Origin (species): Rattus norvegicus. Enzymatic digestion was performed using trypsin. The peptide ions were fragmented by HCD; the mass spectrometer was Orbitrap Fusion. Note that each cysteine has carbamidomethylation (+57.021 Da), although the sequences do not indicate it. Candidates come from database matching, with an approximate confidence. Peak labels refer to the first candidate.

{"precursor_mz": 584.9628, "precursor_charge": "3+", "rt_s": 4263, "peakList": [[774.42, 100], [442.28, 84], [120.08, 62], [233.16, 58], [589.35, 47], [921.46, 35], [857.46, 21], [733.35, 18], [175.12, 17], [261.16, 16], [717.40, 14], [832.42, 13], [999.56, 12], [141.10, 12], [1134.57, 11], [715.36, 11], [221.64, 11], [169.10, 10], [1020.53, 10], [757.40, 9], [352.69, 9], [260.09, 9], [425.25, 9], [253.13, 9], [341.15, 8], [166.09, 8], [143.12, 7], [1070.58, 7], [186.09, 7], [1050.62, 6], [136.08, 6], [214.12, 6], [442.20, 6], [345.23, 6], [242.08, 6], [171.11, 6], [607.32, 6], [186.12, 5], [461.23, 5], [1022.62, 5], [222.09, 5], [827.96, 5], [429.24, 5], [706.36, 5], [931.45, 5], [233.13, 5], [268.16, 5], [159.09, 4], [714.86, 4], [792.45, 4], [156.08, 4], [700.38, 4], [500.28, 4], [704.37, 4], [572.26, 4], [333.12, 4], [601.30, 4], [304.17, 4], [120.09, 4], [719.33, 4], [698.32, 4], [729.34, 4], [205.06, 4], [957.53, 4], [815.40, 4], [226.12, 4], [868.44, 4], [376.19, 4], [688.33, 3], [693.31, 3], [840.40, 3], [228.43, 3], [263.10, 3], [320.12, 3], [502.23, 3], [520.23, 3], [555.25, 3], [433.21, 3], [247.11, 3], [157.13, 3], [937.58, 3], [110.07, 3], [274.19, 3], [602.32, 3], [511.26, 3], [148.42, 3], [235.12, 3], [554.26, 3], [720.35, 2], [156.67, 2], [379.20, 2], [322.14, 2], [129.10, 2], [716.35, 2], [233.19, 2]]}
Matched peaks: y7 (774.42) | y4 (442.28) | immonium F (120.08) | a2 (233.16) | y5 (589.35) | y8 (921.46) | y8-CH4SO (857.46) | b7 (733.35) | y1 (175.12) | b2 (261.16) | y6 (717.40) | b8 (832.42) | int PA-CO (141.10) | y10 (1134.57) | y4²⁺ (221.64) | int PA (169.10) | y9 (1020.53) | y7-NH3 (757.40) | int DGS (260.09) | y4-NH3 (425.25) | int AV-CO (143.12) | int GQ (186.09) | int VN (214.12) | y3 (345.23) | int DGS-H2O (242.08) | int AV (171.11) | int VN-CO (186.12) | y8²⁺ (461.23) | y8-CH4SO²⁺ (429.24) | int PAV (268.16) | y6-NH3 (700.38) | int M[Oxidation]GQ (333.12) | b6-H2O (601.30) | int M[Oxidation]G (205.06) | b8-NH3 (815.40) | b3 (376.19) | int FD (263.10) | int FDG (320.12) | b5-H2O (502.23) | b4 (433.21) | int VM[Oxidation] (247.11) | y2 (274.19) | y7-NH3²⁺ (379.20)
Candidates, best first:
- LFDGSVNVM[Oxidation]GQFPAVR - 99%
Chemical formula: C78H121N21O23S | Calculated mass: 1751.8665 Da | Precursor mass error: +0.0 ppm | Matched intensity: 74% | Cleavages seen: 13 of 15 | Neutral mass: 1751.867 Da | Peptide ends: one end was not made by the enzyme